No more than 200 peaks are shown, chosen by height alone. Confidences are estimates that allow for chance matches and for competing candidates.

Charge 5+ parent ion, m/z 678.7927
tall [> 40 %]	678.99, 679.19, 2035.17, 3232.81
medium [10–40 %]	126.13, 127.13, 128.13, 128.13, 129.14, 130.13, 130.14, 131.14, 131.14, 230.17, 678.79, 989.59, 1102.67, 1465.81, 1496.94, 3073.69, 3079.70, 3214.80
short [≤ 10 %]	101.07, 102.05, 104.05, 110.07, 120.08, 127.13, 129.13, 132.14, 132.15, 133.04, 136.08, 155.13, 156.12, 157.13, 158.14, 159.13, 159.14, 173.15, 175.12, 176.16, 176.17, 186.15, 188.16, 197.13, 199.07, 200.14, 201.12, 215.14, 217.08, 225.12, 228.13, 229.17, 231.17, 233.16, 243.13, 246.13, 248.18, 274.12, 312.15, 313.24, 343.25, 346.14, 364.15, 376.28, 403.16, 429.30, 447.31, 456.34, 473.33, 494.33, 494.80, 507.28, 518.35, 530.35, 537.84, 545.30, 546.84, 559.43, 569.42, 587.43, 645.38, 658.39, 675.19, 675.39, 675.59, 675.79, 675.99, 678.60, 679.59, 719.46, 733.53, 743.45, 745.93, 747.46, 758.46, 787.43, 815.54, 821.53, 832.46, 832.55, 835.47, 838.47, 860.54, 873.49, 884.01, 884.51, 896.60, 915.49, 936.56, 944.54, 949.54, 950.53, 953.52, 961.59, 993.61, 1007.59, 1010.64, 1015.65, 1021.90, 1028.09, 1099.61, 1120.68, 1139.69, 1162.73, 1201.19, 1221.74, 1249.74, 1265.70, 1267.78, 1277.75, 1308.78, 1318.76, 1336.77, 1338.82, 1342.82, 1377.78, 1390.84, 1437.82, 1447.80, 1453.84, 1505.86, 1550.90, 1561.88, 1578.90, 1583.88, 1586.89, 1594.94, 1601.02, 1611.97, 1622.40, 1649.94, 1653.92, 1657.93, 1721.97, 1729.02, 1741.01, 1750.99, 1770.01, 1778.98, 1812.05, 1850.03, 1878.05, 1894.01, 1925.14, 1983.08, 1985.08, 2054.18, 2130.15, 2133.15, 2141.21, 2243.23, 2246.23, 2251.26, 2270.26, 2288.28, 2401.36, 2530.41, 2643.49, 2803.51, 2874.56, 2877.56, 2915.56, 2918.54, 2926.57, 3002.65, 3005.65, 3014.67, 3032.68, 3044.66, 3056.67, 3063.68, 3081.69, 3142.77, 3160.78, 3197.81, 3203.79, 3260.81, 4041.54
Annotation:
376.28	y1
733.53	y2
896.60	y3
1010.64	y4
1139.69	y5
1496.94	y6
1611.97	y7
1741.01	y8
1812.05	y9
1925.14	y10
2054.18	y11
2141.21	y12
2288.28	y13
2401.36	y14
1201.19	y14(2+)
2530.41	y15
1265.70	y15(2+)
2643.49	y16
2803.51	y17
587.43	b1
747.46	b2
860.54	b3
989.59	b4
1102.67	b5
1249.74	b6
1336.77	b7
1465.81	b8
1578.90	b9
1649.94	b10
1778.98	b11
1894.01	b12
2251.26	b13
3014.67	b17
993.61	y4-NH3
1594.94	y7-NH3
2270.26	y13-H2O
1318.76	b7-H2O
1447.80	b8-H2O
1561.88	b9-NH3
559.43	a1
719.46	a2
832.55	a3
961.59	a4
1221.74	a6
1308.78	a7
1437.82	a8
1550.90	a9
1750.99	a11
675.19	precursor-H2O(5+)
675.39	precursor-NH3(5+)
678.79	precursor(5+)
346.14	internal FSE-H2O
364.15	internal FSE
403.16	internal C(+57.02)LE
102.05	imm(E)
120.08	imm(F)
133.04	imm(C(cam))
136.08	imm(Y)
230.17	whole tag
126.13	tag reporter
127.13	tag reporter
127.13	tag reporter
128.13	tag reporter
128.13	tag reporter
129.13	tag reporter
129.14	tag reporter
130.13	tag reporter
130.14	tag reporter
131.14	tag reporter
131.14	tag reporter
132.14	tag reporter isotope
132.15	tag reporter isotope
231.17	whole tag isotope
675.59	precursor-NH3(5+) isotope
675.79	precursor-NH3(5+) 2nd isotope
675.99	precursor-NH3(5+) 3rd isotope
678.99	precursor(5+) isotope
679.19	precursor(5+) 2nd isotope
Putative IDs:
1. (+229.16)-K(+229.16)C(+57.02)LELFSELAEDK(+229.16)ENYK(+229.16)K(+229.16) - confident, 99%
Modifications: a TMT 6/10/11-plex tag on the N-terminus, a TMT 6/10/11-plex tag on K1, carbamidomethylation on C2, a TMT 6/10/11-plex tag on K13, a TMT 6/10/11-plex tag on K17 and a TMT 6/10/11-plex tag on K18
Molecular formula: C139[13C]20H258N29[15N]5O43S
Source protein: Heat shock protein HSP 90-beta (HSP90AB1, P08238)
Protein positions: 411-428
Protein's organism: Homo sapiens
Observed mass: 3388.927 Da

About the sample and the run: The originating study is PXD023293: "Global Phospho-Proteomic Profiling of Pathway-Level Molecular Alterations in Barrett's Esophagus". The analysed material came from Homo sapiens. Conditions of this sample: material: esophageal biopsy; multiplexed: Barrett's esophagus, paired adjacent normal and non-Barrett's control biopsies. Digestion was done with trypsin. The peptides were measured on Q Exactive HF-X. Where isotope peaks gave a fragment's charge, it was converted to its singly charged m/z.